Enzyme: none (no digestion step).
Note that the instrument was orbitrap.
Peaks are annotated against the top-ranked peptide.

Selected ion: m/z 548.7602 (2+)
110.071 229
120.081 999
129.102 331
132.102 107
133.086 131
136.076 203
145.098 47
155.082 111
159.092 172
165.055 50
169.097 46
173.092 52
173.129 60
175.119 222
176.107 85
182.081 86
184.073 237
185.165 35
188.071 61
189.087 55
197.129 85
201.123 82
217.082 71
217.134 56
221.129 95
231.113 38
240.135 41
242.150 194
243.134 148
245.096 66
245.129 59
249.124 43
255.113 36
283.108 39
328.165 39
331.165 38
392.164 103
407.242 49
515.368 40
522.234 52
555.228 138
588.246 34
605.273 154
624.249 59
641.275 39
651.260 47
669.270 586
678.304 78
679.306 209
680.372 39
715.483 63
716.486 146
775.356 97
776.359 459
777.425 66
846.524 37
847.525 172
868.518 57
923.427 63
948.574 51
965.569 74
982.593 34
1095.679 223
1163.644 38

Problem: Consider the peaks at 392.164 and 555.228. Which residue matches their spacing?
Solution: Between the peaks lies a gap of 163.064, matching tyrosine (Y), for which the residue mass is 163.063.

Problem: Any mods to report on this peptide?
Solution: Yes, the peptide carries oxidation on M1.

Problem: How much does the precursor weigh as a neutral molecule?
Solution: 1095.506 Da. Working: subtract the proton mass 1.00728 from the m/z, then multiply by 2.

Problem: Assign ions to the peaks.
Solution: 132.102 is y1 +L | 245.096 is b2 +M[Oxidation]P | 392.164 is b3 +F | 555.228 is b4 +Y | 669.270 is b5 +N | 242.150 is y2-H2O | 243.134 is y2-NH3 | 328.165 is b3-CH4SO | 605.273 is b5-CH4SO | 651.260 is b5-H2O | 641.275 is a5 | 522.234 is int PFYN | 120.081 is imm. F | 136.076 is imm. Y

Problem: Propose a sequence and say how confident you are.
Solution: M[Oxidation]PFYNPAQL (99%)